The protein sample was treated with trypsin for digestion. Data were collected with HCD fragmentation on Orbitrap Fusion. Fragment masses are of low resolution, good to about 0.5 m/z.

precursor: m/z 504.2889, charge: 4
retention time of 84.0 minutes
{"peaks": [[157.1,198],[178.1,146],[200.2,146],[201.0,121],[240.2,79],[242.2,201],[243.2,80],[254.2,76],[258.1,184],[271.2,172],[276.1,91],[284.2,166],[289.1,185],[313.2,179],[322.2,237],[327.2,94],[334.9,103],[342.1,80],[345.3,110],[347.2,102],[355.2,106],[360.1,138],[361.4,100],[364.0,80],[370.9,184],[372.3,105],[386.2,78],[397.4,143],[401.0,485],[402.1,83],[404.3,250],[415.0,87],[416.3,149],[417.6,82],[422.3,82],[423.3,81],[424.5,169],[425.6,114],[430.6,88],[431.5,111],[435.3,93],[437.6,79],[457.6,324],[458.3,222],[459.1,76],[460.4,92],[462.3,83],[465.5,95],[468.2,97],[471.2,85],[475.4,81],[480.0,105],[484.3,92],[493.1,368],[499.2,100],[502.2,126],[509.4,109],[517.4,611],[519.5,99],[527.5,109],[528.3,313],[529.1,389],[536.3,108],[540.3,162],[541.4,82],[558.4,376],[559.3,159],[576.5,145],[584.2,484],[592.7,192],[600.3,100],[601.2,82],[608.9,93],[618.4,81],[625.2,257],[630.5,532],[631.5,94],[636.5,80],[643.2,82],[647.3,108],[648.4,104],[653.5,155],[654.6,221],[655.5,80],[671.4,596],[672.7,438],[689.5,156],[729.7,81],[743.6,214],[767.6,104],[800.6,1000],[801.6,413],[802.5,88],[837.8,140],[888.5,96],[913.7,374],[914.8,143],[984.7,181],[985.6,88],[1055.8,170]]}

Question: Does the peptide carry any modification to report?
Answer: Yes. The peptide carries the following: carbamidomethylation on C8.

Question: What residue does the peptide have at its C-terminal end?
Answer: That is lysine (K).

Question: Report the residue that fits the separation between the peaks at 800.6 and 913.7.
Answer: A residue mass of 113.1, that of leucine or isoleucine (L/I), matches the observed gap of 113.1.

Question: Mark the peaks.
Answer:
404.3  y3 +KEK
517.4  y4 +L
630.5  y5 +I
743.6  y6 +L
800.6  y7 +G
401.0  y7++
913.7  y8 +L
457.6  y8++
984.7  y9 +A
493.1  y9++
1055.8  y10 +A
528.3  y10++
592.7  y11++ +Q
558.4  b6
671.4  b7 +L
416.3  b8++ +C(cam)
636.5  b13++
386.2  y3-H2O
559.3  b6 iso1
631.5  y5 iso1
801.6  y7 iso1
914.8  y8 iso1
985.6  y9 iso1

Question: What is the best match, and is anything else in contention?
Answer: AAAKESLC(cam)QAALGLILKEK, 0.99

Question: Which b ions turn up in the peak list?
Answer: b6, b7, b8 and b13.

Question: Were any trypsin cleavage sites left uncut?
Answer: 2; cleavage was missed after K4 and K17.